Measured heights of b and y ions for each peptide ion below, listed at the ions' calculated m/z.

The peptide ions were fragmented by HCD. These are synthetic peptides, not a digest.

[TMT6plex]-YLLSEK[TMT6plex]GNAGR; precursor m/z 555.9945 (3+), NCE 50
175.119 : 63% y1
209.114 : 11% y4(2+)
232.140 : 12% y2
303.178 : 12% y3
393.234 : 100% b1
416.254 : 4% y6(2+)
417.220 : 8% y4
474.242 : 22% y5
506.318 : 65% b2
619.402 : 23% b3
706.434 : 15% b4
831.500 : 3% y6
835.476 : 6% b5
960.542 : 3% y7
1047.574 : 5% y8
1160.658 : 4% y9

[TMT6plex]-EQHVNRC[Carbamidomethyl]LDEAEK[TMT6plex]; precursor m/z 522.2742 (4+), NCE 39
288.681 : 1% y3(2+)
312.669 : 50% b3(2+)
331.852 : 2% b6(3+)
359.213 : 28% b1
362.203 : 8% b4(2+)
376.276 : 100% y1
385.196 : 15% b7(3+)
419.224 : 4% b5(2+)
422.891 : 6% b8(3+)
455.233 : 2% y9(3+)
461.233 : 94% b9(3+)
487.271 : 56% b2
497.275 : 9% b6(2+)
504.247 : 26% b10(3+)
505.318 : 81% y2
527.926 : 6% b11(3+)
533.942 : 2% y11(3+)
576.355 : 35% y3
577.290 : 5% b7(2+)
624.330 : 22% b3
625.324 : 11% y8(2+)
633.832 : 6% b8(2+)
682.346 : 28% y9(2+)
691.346 : 70% b9(2+)
705.398 : 13% y4
723.399 : 4% b4
731.880 : 18% y10(2+)
755.867 : 31% b10(2+)
791.386 : 8% b11(2+)
800.409 : 1% y11(2+)
820.425 : 4% y5

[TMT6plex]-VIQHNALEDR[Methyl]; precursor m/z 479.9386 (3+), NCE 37
189.135 : 43% y1
304.162 : 23% y2
329.239 : 45% b1
354.224 : 23% b4(2+)
411.245 : 30% b5(2+)
433.204 : 19% y3
434.717 : 6% y7(2+)
442.323 : 63% b2
446.764 : 10% b6(2+)
546.288 : 26% y4
570.381 : 100% b3
617.325 : 40% y5
707.440 : 5% b4
731.368 : 36% y6
868.427 : 5% y7
996.486 : 1% y8

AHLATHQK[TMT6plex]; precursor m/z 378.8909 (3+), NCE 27
209.103 : 81% b2
316.169 : 7% b6(2+)
321.200 : 44% y3(2+)
322.187 : 17% b3
371.724 : 22% y4(2+)
376.276 : 46% y1
407.243 : 40% y5(2+)
463.785 : 100% y6(2+)
494.272 : 7% b5
504.334 : 60% y2
532.314 : 12% y7(2+)
631.331 : 5% b6
641.393 : 5% y3
742.441 : 4% y4

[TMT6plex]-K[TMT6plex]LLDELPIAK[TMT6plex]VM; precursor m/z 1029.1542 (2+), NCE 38
585.879 : 15% b6(2+)
587.428 : 78% b1
606.385 : 34% y3
634.405 : 8% b7(2+)
677.422 : 36% y4
690.947 : 15% b8(2+)
700.512 : 30% b2
813.596 : 20% b3
887.559 : 75% y6
905.094 : 77% b10(2+)
928.623 : 100% b4
954.629 : 19% b11(2+)
1000.643 : 14% y7
1057.666 : 59% b5
1129.685 : 19% y8
1170.750 : 55% b6
1244.712 : 8% y9
1267.803 : 11% b7
1357.796 : 7% y10
1380.887 : 14% b8
1451.924 : 11% b9
1470.880 : 6% y11

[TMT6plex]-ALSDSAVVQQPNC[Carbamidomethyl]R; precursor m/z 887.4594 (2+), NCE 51
175.119 : 33% y1
301.207 : 100% b1
335.150 : 12% y2
414.291 : 34% b2
449.193 : 2% y3
501.323 : 16% b3
546.245 : 18% y4
616.350 : 97% b4
674.304 : 1% y5
703.382 : 62% b5
774.419 : 46% b6
802.362 : 1% y6
873.488 : 12% b7
901.431 : 2% y7
1158.568 : 1% y10

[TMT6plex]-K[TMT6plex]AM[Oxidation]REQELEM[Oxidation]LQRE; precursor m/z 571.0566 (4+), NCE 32
148.060 : 31% y1
294.218 : 19% b1(2+)
304.162 : 20% y2
321.205 : 7% b4(3+)
364.220 : 8% b5(3+)
406.906 : 10% b6(3+)
432.220 : 37% y3
449.920 : 54% b7(3+)
487.615 : 52% b8(3+)
530.629 : 100% b9(3+)
545.304 : 71% y4
579.641 : 70% b10(3+)
617.335 : 22% b11(3+)
660.022 : 11% b12(3+)
674.376 : 12% b7(2+)
692.340 : 41% y5
795.440 : 10% b9(2+)
821.382 : 27% y6
934.466 : 13% y7